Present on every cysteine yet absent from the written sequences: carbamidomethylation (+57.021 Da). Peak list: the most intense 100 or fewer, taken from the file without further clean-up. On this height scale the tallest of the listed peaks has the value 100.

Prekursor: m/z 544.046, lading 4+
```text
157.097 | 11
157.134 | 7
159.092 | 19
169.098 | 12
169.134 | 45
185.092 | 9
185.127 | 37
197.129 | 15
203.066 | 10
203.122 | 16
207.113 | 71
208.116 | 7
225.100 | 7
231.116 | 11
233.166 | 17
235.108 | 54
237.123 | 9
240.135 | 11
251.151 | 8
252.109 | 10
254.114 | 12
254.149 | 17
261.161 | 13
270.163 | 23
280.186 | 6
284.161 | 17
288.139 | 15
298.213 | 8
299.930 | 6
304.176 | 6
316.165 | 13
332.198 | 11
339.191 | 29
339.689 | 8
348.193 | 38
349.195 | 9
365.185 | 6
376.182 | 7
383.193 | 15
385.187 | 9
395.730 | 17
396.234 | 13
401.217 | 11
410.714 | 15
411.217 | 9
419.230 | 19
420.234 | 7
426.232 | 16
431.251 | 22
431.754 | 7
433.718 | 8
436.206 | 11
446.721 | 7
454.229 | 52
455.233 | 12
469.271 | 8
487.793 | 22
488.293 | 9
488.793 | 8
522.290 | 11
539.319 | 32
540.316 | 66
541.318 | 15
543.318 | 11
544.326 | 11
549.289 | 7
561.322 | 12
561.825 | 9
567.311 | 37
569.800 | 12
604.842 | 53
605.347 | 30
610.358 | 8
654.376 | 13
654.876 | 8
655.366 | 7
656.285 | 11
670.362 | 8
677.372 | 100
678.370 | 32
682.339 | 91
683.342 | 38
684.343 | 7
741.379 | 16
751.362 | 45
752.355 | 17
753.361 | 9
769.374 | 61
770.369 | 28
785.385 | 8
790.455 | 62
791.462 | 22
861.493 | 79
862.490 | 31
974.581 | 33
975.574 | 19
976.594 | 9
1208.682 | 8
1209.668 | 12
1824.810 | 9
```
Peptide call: SR(+10)EAIDSPVSFLALHNQIR(+10)
Probability correct: 99%
Modifications: a heavy SILAC label on R2 and a heavy SILAC label on R19
Bonds covered: 17 of 18
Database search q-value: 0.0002
Protein match: Regulator of nonsense transcripts 1 (UPF1, Q92900)
Stretches of unproven order: N16-Q17
Matched peaks:
mz,ion
185.127,y1
298.213,y2
540.316,y4
677.372,y5
339.191,y5 2+
790.455,y6
395.730,y6 2+
861.493,y7
431.251,y7 2+
974.581,y8
487.793,y8 2+
561.322,y9 2+
1208.682,y10
604.842,y10 2+
654.376,y11 2+
522.290,y18 4+
254.149,b2
383.193,b3
454.229,b4
567.311,b5
284.161,b5 2+
682.339,b6
769.374,b7
385.187,b7 2+
433.718,b8 2+
237.123,b2-NH3
365.185,b3-H2O
751.362,b7-H2O
752.355,b7-NH3
376.182,b7-H2O 2+
426.232,a4
539.319,a5
741.379,a7
157.097,SP-CO internal
169.134,PV-CO internal
185.092,SP internal
197.129,PV internal
203.066,DS internal
207.113,SF-CO internal
233.166,FL-CO internal
235.108,SF internal
251.151,LH internal
252.109,HN internal
261.161,FL internal
332.198,FLA internal
348.193,SFL internal
419.230,SFLA internal
208.116,SF-CO internal M+1
339.689,y5 2+ M+1
349.195,SFL internal M+1
396.234,y6 2+ M+1
420.234,SFLA internal M+1
431.754,y7 2+ M+1
455.233,b4 M+1
488.293,y8 2+ M+1
488.793,y8 2+ M+2
541.318,y4 M+1
561.825,y9 2+ M+1
605.347,y10 2+ M+1
654.876,y11 2+ M+1
678.370,y5 M+1
683.342,b6 M+1
684.343,b6 M+2
753.361,b7-NH3 M+1
791.462,y6 M+1
862.490,y7 M+1

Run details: This sample is of Homo sapiens origin. Sample conditions: strain: HEK293; material: cells; extract: streptavidin pulldown; silac mix: light naive cells vs heavy SBP-tagged eIF4A1-expressing cells. The enzyme used for digestion was trypsin. Run on Q Exactive.